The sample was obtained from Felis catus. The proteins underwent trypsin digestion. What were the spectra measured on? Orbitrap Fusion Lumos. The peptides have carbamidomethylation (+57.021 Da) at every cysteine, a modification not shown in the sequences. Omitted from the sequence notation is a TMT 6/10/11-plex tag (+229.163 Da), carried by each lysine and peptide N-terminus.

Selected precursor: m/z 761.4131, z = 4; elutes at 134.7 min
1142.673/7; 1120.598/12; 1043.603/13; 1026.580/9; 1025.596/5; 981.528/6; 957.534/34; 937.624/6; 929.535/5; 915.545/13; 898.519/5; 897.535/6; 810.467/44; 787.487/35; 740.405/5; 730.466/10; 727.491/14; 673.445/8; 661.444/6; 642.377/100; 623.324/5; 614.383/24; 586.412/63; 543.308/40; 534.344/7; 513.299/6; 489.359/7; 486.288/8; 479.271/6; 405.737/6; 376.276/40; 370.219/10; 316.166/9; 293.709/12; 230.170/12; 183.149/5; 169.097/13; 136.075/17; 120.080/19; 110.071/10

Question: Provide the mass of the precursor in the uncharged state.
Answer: (m/z − 1.00728) × 4 = 3041.623 Da.

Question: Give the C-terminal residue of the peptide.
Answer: K (lysine).

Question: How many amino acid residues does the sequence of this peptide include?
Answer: The peptide is 27 residues long.

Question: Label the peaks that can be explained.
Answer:
- 120.080: immonium F
- 136.075: immonium Y
- 169.097: PA internal
- 230.170: cleaved tag
- 293.709: y3^2+
- 316.166: PAF internal
- 376.276: y1
- 486.288: b4
- 489.359: y2
- 513.299: y8-H2O^2+
- 543.308: b5
- 586.412: y3
- 614.383: a6
- 642.377: b6
- 673.445: y4
- 730.466: y5
- 787.487: y6
- 810.467: b8
- 897.535: y7-H2O
- 898.519: y7-NH3
- 915.545: y7
- 929.535: a9
- 957.534: b9
- 1025.596: y8-H2O
- 1026.580: y8-NH3
- 1043.603: y8
- 1120.598: b10
- 1142.673: y9

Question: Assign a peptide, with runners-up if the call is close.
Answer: AGGAGVPAFYTSTGYGTLVQQGGSPIK
Conf.: secure

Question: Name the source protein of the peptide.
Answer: Succinyl-CoA:3-ketoacid-coenzyme A transferase (OXCT1, A0ABI7Z1F6), residues 147 to 173.